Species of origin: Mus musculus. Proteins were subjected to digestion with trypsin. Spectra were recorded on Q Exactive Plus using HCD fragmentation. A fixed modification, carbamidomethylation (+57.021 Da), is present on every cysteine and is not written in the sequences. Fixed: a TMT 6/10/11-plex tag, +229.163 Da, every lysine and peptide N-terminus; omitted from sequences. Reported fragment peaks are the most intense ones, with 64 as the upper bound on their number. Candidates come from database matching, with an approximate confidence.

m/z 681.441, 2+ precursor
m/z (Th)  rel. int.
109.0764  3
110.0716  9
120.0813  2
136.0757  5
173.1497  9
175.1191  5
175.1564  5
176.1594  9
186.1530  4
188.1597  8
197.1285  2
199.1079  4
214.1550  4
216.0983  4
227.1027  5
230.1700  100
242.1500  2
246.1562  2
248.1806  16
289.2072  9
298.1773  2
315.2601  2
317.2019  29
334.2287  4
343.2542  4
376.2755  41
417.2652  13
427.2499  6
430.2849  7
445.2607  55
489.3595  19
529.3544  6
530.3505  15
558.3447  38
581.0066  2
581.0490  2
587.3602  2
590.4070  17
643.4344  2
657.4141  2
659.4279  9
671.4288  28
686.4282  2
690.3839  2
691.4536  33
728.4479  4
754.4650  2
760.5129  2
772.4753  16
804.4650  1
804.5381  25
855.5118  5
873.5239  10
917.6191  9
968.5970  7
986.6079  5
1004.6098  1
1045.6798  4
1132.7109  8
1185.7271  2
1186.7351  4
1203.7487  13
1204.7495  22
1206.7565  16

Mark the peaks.
376.2755 -> y1, 489.3595 -> y2, 590.4070 -> y3, 691.4536 -> y4, 804.5381 -> y5, 917.6191 -> y6, 1045.6798 -> y7, 317.2019 -> b1, 445.2607 -> b2, 558.3447 -> b3, 671.4288 -> b4, 772.4753 -> b5, 873.5239 -> b6, 986.6079 -> b7, 427.2499 -> b2-H2O, 754.4650 -> b5-H2O, 855.5118 -> b6-H2O, 968.5970 -> b7-H2O, 289.2072 -> a1, 417.2652 -> a2, 530.3505 -> a3, 643.4344 -> a4, 214.1550 -> QI-CO internal, 242.1500 -> QI internal, 230.1700 -> tag ion

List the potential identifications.
SQILTTLK
Reliability: 99%